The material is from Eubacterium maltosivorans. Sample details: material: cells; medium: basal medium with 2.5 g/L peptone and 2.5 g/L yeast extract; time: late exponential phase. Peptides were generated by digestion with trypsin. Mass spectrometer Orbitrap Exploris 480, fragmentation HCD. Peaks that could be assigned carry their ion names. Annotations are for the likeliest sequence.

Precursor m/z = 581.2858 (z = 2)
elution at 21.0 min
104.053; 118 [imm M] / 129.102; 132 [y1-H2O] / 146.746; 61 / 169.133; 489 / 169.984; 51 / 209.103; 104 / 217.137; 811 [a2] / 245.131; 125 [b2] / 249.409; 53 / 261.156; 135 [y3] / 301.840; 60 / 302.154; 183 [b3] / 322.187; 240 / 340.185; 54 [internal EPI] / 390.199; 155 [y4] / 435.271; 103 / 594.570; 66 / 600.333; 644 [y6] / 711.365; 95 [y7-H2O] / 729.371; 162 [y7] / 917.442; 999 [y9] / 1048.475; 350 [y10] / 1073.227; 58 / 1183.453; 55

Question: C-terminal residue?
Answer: Lysine [K].

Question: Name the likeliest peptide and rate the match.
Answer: IMGMEPIEGGK [99%]

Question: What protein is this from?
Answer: Elongation factor G (fusA, A0A4P9CBN8), residues 626 to 636.

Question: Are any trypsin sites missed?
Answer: None present.